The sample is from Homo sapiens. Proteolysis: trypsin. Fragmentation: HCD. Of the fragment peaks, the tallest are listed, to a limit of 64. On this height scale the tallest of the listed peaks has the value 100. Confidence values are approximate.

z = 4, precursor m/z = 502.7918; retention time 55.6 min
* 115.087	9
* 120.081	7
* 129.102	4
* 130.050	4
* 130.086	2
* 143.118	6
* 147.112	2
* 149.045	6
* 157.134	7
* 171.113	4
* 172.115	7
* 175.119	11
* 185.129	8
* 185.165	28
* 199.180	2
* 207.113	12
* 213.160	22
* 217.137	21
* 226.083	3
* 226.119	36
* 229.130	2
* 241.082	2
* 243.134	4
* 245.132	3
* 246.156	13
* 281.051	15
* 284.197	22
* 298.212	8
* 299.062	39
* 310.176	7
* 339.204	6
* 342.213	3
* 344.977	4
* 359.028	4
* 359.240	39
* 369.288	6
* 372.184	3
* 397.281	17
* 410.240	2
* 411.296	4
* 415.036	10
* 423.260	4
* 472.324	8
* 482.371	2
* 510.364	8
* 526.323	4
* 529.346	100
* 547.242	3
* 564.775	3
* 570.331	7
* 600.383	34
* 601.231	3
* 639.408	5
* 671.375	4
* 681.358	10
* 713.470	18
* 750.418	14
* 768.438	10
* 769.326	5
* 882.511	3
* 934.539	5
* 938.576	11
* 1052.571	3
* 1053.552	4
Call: VLALLEENSTPQLAGILAR
Confidence: near certain
Modified residues: none
Chemical formula: C89H154N24O28
Precursor error: +0.8 ppm
Explained intensity: 65%
Cleavages seen: 13 of 18
Peak assignments: 175.119 = y1, 246.156 = y2, 359.240 = y3, 472.324 = y4, 529.346 = y5, 600.383 = y6, 713.470 = y7, 938.576 = y9, 213.160 = b2, 284.197 = b3, 397.281 = b4, 510.364 = b5, 639.408 = b6, 229.130 = y2-NH3, 342.213 = y3-NH3, 1052.571 = b10-H2O, 1053.552 = b10-NH3, 185.165 = a2, 369.288 = a4, 482.371 = a5, 143.118 = internal GI-CO, 157.134 = internal LA-CO, 171.113 = internal GI, 185.129 = internal LA, 226.119 = internal PQ, 243.134 = internal LE, 298.212 = internal LAL, 339.204 = internal PQL, 410.240 = internal PQLA, 411.296 = internal LALL